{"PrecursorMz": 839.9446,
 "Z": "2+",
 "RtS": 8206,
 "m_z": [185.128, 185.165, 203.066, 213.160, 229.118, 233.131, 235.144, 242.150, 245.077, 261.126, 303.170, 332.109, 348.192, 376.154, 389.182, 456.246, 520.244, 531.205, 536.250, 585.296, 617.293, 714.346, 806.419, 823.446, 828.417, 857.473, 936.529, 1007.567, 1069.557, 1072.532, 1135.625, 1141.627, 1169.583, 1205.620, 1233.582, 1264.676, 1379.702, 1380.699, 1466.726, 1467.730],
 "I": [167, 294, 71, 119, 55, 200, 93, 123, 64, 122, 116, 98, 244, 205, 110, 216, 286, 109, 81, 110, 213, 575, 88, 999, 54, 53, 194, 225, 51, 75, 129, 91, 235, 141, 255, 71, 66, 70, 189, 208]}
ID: VISDEQAIPYQFLR - secure
Modifications: none
Molecular formula: C77H119N19O23
Calculated monoisotopic mass: 1677.8726 Da
Intensity explained: 43%
From protein: Rrf2 family protein (CT1702, Q8KBT1)
Location: 30-43
Observed mass: 1677.875 Da
Residues the ladder does not order: V1-I2, P9-R14
Identified fragments: 185.165 (a2) | 213.160 (b2) | 332.109 (internal SDE) | 389.182 (internal PYQ) | 536.250 (internal PYQF) | 806.419 (y6-NH3) | 823.446 (y6) | 936.529 (y7) | 1007.567 (y8) | 1135.625 (y9) | 1264.676 (y10) | 1379.702 (y11) | 1380.699 (y11 13C) | 1466.726 (y12) | 1467.730 (y12 13C)

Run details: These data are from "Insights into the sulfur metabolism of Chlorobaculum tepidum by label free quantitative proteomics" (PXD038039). The sample analysed here came from Chlorobaculum tepidum TLS. Experimental condition: material: whole cell lysate; time: 40 hours post incubation. The protein sample was treated with trypsin for digestion. Fragmentation technique: HCD.